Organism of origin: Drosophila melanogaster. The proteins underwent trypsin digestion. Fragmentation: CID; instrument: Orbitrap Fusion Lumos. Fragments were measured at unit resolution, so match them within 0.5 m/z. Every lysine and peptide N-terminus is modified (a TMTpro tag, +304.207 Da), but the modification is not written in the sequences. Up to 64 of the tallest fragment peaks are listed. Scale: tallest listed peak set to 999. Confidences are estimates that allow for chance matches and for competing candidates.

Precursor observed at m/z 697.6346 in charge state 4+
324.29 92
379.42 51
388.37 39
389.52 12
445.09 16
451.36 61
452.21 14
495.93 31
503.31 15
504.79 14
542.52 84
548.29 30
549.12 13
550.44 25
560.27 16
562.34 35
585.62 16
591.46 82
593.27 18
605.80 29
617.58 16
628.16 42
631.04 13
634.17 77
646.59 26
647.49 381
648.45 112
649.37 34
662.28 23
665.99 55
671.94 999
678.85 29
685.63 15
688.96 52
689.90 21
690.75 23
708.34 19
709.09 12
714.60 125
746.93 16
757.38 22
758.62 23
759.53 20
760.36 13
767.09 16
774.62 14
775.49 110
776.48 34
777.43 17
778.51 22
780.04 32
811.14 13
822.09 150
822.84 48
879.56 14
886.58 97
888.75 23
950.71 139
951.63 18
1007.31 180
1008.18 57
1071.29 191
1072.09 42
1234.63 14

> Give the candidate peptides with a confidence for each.
SEQETEDSKEQIQPVK, probability 99%

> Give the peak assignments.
{"y3": 647.49, "b13^2+": 1071.29, "b12^2+": 1007.31, "b9^2+": 822.09, "b11^2+": 950.71, "y3 M+1": 648.45, "y4": 775.49, "b10^2+": 886.58, "y3^2+": 324.29, "y1": 451.36, "y4^2+": 388.37, "b3": 649.37, "y4 M+1": 776.48, "b8^2+": 605.80, "y2": 550.44, "y5": 888.75, "b4": 778.51, "y1 M+1": 452.21}

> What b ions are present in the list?
b3, b4, b8, b9, b10, b11, b12 and b13.

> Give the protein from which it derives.
Surfeit locus protein 6 homolog (Surf6, Q9VDS6), residues 157 to 172.

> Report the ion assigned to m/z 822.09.
Peak at m/z 822.09, assigned b9^2+: the first 9 residues (SEQETEDSK), charge 2+.

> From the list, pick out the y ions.
y1, y2, y3, y4 and y5.